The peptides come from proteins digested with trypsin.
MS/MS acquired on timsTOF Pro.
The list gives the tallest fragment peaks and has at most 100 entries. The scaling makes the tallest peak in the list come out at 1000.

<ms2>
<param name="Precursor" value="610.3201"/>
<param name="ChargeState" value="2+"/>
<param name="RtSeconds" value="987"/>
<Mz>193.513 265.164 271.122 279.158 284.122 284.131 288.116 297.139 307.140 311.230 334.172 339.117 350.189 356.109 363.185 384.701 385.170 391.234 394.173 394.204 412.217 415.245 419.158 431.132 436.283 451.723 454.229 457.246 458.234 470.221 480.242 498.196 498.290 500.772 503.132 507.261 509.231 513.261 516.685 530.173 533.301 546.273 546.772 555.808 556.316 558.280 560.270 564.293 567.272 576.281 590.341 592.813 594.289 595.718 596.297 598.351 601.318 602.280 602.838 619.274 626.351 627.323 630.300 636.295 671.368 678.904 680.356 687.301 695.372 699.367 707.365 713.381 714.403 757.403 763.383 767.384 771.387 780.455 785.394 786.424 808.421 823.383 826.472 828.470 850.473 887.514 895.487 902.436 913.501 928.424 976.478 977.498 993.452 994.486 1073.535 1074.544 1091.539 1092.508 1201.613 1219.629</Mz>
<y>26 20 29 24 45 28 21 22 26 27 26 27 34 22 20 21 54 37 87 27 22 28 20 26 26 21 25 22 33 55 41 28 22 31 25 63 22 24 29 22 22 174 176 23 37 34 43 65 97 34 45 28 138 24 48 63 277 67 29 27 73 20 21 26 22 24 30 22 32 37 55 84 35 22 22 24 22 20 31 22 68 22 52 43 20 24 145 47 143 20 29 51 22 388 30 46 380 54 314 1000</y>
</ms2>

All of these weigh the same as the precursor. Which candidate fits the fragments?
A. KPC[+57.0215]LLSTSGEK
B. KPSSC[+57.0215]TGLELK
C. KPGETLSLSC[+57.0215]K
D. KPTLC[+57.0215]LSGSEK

C, which is KPGETLSLSC[+57.0215]K. Count the b and y ions that match: 4 for A, 5 for B, 17 for C and 5 for D.

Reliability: confident
Annotation: y2 = 307.140, y3 = 394.173, y4 = 507.261, y5 = 594.289, y6 = 707.365, y7 = 808.421, y9 = 994.486, y10 = 1091.539, y10 2+ = 546.273, b4 = 412.217, b5 = 513.261, b6 = 626.351, b7 = 713.381, b8 = 826.472, b9 = 913.501, b9 2+ = 457.246, b10 = 1073.535, y5-H2O = 576.281, y9-H2O = 976.478, b3-H2O = 265.164, b4-H2O = 394.204, b7-H2O = 695.372, b9-H2O = 895.487, a6 = 598.351, prec-H2O 2+ = 601.318, prec = 1219.629, int. PGE = 284.122, int. GET = 288.116, int. PGET = 385.170, y10 2+ isotope = 546.772